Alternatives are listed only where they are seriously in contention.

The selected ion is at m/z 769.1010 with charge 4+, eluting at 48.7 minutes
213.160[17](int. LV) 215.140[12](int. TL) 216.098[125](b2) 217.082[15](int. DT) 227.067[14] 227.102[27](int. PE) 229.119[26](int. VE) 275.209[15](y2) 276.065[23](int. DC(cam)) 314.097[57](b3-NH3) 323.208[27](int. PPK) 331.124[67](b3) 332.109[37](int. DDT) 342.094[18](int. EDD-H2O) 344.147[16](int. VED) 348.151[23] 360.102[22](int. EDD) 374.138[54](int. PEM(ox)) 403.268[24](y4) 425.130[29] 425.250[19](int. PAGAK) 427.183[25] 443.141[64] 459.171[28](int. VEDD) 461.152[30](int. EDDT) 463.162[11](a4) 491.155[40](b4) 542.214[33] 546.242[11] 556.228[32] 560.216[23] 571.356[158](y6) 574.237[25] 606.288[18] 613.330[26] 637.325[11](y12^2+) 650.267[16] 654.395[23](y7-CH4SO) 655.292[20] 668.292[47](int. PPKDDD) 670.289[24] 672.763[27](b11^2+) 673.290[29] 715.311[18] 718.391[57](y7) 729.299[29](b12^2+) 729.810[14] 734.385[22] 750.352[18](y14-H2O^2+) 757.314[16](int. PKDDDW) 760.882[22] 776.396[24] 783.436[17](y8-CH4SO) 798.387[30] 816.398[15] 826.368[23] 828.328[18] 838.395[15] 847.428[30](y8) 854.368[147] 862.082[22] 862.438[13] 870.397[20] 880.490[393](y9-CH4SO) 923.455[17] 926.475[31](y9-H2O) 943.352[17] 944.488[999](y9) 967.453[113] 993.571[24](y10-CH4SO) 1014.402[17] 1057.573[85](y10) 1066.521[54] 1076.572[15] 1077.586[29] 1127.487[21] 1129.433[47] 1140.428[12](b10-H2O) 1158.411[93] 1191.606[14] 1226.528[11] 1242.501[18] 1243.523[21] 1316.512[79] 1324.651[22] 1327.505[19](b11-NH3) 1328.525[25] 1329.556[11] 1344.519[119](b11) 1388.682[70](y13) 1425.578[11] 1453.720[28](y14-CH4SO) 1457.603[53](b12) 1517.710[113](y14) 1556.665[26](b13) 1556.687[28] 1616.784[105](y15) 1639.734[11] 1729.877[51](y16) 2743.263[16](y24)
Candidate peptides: {"SQDC(cam)PPKDDDWLVEDDTLPEM(ox)PAGAKK": 0.99}
Calculated mass: 3072.3692 Da; Explained intensity: 69%; From protein: 1,3-beta-glucanosyltransferase (SMACR_00788, A0A8S9A0L5); Residues: 351-377; Residues the ladder does not order: S1-Q2, P5-W11, D16-T17, P22-A23, G24-A25

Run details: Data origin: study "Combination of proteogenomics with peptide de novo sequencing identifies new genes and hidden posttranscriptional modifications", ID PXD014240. The specimen is from Sordaria macrospora. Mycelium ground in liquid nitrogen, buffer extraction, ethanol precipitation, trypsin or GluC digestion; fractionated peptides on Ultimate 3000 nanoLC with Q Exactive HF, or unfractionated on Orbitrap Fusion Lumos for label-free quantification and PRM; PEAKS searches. The sample: strain: R19027 (wild type); genotype: wild type; genome: PRJNA391581; material: mycelium; time: 7 days; medium: BMM liquid medium; method: trypsin digestion, pH 8. Protease for the digest: trypsin.